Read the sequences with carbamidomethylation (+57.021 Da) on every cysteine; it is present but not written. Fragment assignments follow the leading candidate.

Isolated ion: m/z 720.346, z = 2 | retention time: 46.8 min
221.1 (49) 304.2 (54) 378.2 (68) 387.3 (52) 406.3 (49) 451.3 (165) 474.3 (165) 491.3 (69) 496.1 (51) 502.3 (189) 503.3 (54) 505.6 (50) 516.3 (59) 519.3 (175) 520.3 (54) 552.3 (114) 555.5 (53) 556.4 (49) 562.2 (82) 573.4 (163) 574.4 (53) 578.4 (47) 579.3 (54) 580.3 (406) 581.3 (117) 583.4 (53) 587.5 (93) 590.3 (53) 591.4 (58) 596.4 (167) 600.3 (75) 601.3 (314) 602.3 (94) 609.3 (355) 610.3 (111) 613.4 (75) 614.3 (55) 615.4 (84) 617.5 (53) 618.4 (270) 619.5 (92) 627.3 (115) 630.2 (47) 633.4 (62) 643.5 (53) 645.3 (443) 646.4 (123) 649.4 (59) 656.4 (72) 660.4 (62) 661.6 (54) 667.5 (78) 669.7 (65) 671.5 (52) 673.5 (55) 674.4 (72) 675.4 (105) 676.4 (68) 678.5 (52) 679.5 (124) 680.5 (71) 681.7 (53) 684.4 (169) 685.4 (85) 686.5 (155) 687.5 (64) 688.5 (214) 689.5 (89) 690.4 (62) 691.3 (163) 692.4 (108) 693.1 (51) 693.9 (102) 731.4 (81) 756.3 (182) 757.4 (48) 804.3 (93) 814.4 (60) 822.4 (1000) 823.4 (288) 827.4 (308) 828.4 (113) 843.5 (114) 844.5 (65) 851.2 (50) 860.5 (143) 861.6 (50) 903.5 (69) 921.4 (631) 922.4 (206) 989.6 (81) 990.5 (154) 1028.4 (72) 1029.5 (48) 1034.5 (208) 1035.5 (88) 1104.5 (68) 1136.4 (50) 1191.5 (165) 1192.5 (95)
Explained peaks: y2 304.2, a4 378.2, b4 406.3, y3 451.3, a5 491.3, b5-NH3 502.3, b5-NH3 isotope 503.3, b5 519.3, b5 isotope 520.3, y4 580.3, y4 isotope 581.3, b6-H2O 600.3, b6-NH3 601.3, b6-NH3 isotope 602.3, b6 618.4, b6 isotope 619.5, y10++ 656.4, y5-H2O 691.3, b7 731.4, y6 822.4, y6 isotope 823.4, b8-NH3 843.5, b8-NH3 isotope 844.5, b8 860.5, b8 isotope 861.6, y7-H2O 903.5, y7 921.4, y7 isotope 922.4, b9 989.6, y8 1034.5, y8 isotope 1035.5
Matches:
#1 GANYLVLEEM(+15.99)ER: very strong, 99%
PTMs: oxidation on M10
Molecular formula: C61H98N16O22S
Calculated mass: 1438.6762 Da
Protein: T-complex protein 1 subunit alpha (TCDM_02683, V5B5Q0)
Neutral mass: 1438.677 Da
Order not fixed by the main ion series: G1-A2, N3-Y4, E11-R12

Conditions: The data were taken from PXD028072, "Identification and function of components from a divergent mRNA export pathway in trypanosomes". organism=Trypanosoma cruzi Dm28c. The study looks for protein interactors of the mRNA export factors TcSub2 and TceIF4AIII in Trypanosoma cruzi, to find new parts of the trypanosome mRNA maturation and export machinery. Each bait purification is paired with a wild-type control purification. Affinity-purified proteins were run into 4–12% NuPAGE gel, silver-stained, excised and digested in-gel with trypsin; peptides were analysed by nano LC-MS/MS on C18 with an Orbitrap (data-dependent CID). The sample: strain: Dm28c; treatment: pull-down bait TcSub2. Digestion: trypsin. Note that the instrument was LTQ Orbitrap XL ETD. Fragment m/z values are accurate only to about 0.5.